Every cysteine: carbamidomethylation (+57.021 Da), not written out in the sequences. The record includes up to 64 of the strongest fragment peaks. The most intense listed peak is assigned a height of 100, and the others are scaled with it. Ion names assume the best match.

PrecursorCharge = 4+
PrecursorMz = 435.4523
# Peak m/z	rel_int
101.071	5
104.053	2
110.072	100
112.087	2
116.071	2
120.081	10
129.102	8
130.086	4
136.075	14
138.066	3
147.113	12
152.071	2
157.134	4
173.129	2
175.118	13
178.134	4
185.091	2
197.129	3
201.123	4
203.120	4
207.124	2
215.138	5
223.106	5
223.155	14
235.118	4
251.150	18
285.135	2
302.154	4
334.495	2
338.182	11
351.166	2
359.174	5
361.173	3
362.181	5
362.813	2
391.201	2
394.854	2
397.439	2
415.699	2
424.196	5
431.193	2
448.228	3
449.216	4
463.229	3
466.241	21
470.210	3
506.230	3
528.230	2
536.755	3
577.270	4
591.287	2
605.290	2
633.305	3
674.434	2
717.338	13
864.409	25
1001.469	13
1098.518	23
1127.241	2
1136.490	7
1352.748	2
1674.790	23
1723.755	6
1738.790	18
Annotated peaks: [(175.12, "y1+ +R"), (338.18, "y2+ +Y"), (466.24, "y3+ +Q"), (302.15, "y4++ +H"), (717.34, "y6+ +GG"), (359.17, "y6++"), (864.41, "y7+ +F"), (1001.47, "y8+ +H"), (334.50, "y8+++"), (1098.52, "y9+ +P"), (251.15, "b2+ +HL"), (1136.49, "b10+"), (448.23, "y3-H2O+"), (449.22, "y3-NH3+"), (424.20, "y7-NH3++"), (362.18, "b3-H2O+"), (463.23, "b4-CH4SO+"), (577.27, "b5-CH4SO+"), (223.16, "a2+"), (431.19, "prec-NH3++++"), (1738.79, "prec+"), (207.12, "internal PH-CO"), (235.12, "internal PH"), (285.14, "internal HF"), (101.07, "imm Q"), (104.05, "imm M"), (110.07, "imm H"), (112.09, "imm R-NH3"), (120.08, "imm F"), (136.08, "imm Y")]
Top hit: HLEM(+15.99)NPHFGGHQYR
Match probability: 0.99
Also possible: nothing close
Modified residues: oxidation on M4
Elemental formula: C76H107N25O21S
Monoisotopic mass: 1737.7794 Da
Precursor mass error: +0.4 ppm
Source protein: RNA helicase (dhx9, A0A8M1P3F9)
Residues the ladder does not order: H1-L2, E3-N5

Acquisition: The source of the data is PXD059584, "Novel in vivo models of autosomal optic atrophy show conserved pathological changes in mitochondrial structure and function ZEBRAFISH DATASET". In terms of species, the sample is from Danio rerio. The digest was prepared with trypsin. MS/MS acquired on Q Exactive. The peak lists were processed by MaxQuant, which moves fragments of known charge to their 1+ m/z.